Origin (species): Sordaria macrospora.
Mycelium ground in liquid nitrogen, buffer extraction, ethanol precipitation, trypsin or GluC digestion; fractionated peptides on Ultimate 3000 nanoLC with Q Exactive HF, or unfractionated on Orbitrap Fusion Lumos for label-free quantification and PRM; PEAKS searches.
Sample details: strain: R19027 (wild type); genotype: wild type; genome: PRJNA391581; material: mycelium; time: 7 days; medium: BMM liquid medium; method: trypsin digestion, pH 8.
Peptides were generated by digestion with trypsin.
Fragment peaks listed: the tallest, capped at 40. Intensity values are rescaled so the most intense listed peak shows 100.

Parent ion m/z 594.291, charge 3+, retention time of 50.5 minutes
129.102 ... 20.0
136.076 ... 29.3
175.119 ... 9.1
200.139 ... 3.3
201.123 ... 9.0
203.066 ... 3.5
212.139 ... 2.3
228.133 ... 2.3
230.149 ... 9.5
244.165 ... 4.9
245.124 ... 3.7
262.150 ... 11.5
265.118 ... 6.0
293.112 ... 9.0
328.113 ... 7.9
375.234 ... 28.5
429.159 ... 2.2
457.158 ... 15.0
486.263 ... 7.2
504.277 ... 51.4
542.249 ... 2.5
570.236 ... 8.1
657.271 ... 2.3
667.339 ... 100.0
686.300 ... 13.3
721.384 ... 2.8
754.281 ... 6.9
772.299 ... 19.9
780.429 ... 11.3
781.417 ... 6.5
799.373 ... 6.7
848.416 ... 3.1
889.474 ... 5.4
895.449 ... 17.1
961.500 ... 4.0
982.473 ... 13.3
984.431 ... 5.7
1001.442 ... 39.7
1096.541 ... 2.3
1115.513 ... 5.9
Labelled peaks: 175.119 -> y1, 262.150 -> y2, 375.234 -> y3, 504.277 -> y4, 667.339 -> y5, 780.429 -> y6, 895.449 -> y7, 982.473 -> y8, 230.149 -> b2, 686.300 -> b6, 799.373 -> b7, 1001.442 -> b9, 245.124 -> y2-NH3, 486.263 -> y4-H2O, 212.139 -> b2-H2O, 201.123 -> internal-LS, 203.066 -> internal-SD, 265.118 -> internal-YE-CO, 293.112 -> internal-YE, 328.113 -> internal-PDD, 457.158 -> internal-PDDE, 570.236 -> internal-PDDEL, 657.271 -> internal-PDDELS, 136.076 -> imm Y
Proposed sequence: TKPDDELSDIYEISR, probability 98%
Intensity explained: 81%
Source protein: 2-(3-amino-3-carboxypropyl)histidine synthase subunit 2 (SMACR_06104, A0A8S8ZPT4)
Taxon: Sordaria macrospora